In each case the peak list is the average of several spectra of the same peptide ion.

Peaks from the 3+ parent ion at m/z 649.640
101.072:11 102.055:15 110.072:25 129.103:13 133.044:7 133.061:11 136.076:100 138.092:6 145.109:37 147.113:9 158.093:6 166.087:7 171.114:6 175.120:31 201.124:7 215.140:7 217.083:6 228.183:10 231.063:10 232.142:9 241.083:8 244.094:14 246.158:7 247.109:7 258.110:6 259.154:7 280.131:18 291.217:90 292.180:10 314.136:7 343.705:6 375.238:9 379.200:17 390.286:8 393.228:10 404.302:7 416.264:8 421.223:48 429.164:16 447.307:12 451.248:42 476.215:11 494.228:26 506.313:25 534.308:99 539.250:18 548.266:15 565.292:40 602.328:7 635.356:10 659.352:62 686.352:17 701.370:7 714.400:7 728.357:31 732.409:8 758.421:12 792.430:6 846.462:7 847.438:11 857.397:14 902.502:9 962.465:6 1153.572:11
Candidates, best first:
1) (itraq4)-FELPTDDQEYNC(cam)K(itraq4): very high, 99%
Modifications: an iTRAQ 4-plex tag on the N-terminus, carbamidomethylation on C12 and an iTRAQ 4-plex tag on K13
Molecular formula: C79[13C]6H127N19[15N]2O29S
Cleavages seen: 11 of 12
Order not shown by the fragments: P4-T5
Fragment annotation: [(291.217, "y_1"), (451.248, "y_2"), (565.292, "y_3"), (728.357, "y_4"), (857.397, "y_5"), (292.180, "b_1"), (421.223, "b_2"), (534.308, "b_3"), (732.409, "b_5"), (847.438, "b_6"), (962.465, "b_7"), (548.266, "y_3-NH3"), (714.400, "b_5-H2O"), (393.228, "a_2"), (506.313, "a_3"), (217.083, "internal-TD"), (231.063, "internal-DD"), (244.094, "internal-DQ"), (258.110, "internal-QE"), (314.136, "internal-PTD"), (429.164, "internal-PTDD"), (101.072, "imm(Q)"), (102.055, "imm(E)"), (133.044, "imm(C(cam))"), (136.076, "imm(Y)"), (145.109, "tag ion")]

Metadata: Sample origin: Plasmodium falciparum. The technique used to fragment the peptides was HCD.